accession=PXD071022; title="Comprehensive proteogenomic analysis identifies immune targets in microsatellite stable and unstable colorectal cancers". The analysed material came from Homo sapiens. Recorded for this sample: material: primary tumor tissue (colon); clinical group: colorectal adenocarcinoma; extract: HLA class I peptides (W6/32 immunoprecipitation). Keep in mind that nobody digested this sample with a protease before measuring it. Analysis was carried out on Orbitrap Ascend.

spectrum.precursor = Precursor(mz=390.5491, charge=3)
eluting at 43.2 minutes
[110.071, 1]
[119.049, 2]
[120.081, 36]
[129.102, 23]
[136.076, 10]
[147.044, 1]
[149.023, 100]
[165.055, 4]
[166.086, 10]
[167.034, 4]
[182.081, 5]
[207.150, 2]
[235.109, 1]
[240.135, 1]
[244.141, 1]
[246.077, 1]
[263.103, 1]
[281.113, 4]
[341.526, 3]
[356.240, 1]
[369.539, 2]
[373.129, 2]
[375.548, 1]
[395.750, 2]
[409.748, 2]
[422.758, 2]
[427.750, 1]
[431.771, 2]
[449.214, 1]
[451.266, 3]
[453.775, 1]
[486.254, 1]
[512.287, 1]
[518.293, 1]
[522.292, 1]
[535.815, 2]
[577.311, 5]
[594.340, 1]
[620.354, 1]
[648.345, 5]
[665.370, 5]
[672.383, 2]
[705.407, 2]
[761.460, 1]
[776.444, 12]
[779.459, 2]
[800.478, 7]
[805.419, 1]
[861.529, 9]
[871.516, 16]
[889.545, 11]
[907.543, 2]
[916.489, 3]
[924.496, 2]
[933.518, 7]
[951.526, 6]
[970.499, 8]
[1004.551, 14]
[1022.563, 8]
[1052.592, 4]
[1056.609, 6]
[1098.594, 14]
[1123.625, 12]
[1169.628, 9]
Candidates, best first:
1) AKRYEKLDF (secure)
PTMs: none | Monoisotopic mass: 1168.6241 Da | Precursor error: +1.2 ppm | Explained intensity: 36% | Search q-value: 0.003 | Neutral mass: 1168.625 Da | Order taken from the database: Y4-E5
Peaks accounted for:
- imm F, 120.081
- imm Y, 136.076
- y1, 166.086
- y2-H2O, 263.103
- y2, 281.113
- b3, 356.240
- int(RYE), 449.214
- int(EKLD), 486.254
- y4, 522.292
- int(KRYE), 577.311
- a5, 620.354
- b5, 648.345
- b6, 776.444
- b7-H2O, 871.516
- y7, 970.499
- b8, 1004.551
- y8, 1098.594
- parent, 1169.628